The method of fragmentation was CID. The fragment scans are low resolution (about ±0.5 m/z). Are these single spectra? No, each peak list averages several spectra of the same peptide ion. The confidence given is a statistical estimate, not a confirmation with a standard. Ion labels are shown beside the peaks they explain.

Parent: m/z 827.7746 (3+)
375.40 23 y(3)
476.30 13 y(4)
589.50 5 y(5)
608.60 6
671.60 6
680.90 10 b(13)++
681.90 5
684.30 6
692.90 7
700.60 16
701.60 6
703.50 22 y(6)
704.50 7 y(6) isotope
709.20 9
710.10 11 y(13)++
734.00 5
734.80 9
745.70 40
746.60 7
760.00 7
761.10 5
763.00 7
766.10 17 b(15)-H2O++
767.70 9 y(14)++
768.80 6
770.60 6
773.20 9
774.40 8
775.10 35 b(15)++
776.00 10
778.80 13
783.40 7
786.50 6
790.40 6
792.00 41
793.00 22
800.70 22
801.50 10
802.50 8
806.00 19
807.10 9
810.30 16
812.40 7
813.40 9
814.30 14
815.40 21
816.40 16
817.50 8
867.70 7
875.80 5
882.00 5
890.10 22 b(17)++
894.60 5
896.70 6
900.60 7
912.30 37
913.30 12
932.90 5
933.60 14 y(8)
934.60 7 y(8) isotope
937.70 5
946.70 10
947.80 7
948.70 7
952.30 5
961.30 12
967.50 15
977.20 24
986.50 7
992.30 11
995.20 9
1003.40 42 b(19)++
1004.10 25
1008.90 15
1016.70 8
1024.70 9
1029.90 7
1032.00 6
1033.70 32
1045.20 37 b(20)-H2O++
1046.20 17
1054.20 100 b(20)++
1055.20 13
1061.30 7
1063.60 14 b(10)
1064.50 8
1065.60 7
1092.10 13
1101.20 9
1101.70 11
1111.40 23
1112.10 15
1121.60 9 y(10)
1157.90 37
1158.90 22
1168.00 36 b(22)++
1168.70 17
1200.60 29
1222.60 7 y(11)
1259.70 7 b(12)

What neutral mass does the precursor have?
Neutral mass = 3 × (m/z − 1.00728) = 2480.302 Da.

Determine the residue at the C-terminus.
Lysine, symbol K.

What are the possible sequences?
VVVTIHGEIDPVTGMVMNLTDLK
How sure: 99%
Runners-up: none

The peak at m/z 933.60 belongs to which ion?
Ion: y(8). m/z: 933.60. Corresponds to the last 8 residues (VMNLTDLK), charge 1+.

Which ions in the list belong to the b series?
b10, b12, b13, b15, b17, b19, b20 and b22.

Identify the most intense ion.
m/z 1054.20 is b(20)++: the first 20 residues (VVVTIHGEIDPVTGMVMNLT), charge 2+.

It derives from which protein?
6-pyruvoyl tetrahydrobiopterin synthase (Pts, P27213), residues 54 to 76.